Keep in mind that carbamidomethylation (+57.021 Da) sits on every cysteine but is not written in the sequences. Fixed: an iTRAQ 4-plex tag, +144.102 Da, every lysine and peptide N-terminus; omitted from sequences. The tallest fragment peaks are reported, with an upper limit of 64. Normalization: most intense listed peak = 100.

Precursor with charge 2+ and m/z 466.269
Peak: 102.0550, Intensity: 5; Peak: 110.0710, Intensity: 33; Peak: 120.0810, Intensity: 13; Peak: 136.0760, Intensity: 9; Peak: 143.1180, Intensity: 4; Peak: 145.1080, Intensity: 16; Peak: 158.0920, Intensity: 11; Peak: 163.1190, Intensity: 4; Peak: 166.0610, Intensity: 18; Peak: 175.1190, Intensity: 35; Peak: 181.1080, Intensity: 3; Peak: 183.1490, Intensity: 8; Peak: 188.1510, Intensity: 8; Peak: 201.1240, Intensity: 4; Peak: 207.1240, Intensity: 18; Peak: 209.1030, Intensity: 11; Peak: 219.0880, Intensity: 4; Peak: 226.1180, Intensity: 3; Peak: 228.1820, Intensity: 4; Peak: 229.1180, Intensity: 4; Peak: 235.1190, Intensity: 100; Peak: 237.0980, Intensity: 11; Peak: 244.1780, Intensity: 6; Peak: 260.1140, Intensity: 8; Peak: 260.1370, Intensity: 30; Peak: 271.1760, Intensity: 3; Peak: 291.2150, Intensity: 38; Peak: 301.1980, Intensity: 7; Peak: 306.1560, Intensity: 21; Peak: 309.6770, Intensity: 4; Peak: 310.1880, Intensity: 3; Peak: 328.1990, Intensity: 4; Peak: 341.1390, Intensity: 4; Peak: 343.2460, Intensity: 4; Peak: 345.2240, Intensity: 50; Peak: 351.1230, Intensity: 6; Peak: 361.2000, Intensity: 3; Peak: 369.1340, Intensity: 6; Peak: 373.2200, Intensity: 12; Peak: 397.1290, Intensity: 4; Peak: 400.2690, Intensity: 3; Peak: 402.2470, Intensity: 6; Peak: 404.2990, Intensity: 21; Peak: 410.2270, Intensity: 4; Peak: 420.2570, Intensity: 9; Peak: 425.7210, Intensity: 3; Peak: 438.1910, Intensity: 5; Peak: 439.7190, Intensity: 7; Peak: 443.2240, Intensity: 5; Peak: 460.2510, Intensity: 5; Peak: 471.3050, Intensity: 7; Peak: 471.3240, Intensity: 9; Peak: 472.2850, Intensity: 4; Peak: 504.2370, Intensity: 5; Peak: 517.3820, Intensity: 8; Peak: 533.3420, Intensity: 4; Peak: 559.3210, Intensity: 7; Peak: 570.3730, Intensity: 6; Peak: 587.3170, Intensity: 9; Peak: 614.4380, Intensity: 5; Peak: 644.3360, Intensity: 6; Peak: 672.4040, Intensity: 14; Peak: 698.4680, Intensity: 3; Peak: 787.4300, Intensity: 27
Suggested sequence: DLSVTPR [probable, 90%]
Elemental formula: C37[13C]3H70N11[15N]O13 | Calculated monoisotopic mass: 930.5256 Da | Cleavages seen: 5 of 6 | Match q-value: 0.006 | Source protein: Spermatogenesis associated 31 subfamily D, member 1B (Spata31d1b, E9QA57) | Taxon: Mus musculus | Residues whose order the peaks leave open: T5-P6
Fragment annotation: {"345.2240": "a2+", "175.1190": "y1+", "260.1370": "b1+", "145.1080": "intact tag", "672.4040": "y6+", "373.2200": "b2+", "158.0920": "y1-NH3+", "559.3210": "b4+", "460.2510": "b3+", "472.2850": "y4+"}

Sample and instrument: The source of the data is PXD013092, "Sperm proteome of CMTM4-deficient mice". Organism(s): Mus musculus. The sample: material: sperm; itraq mix: Cmtm4 knockout and wild type. Protease: trypsin. The spectra were recorded on Q Exactive.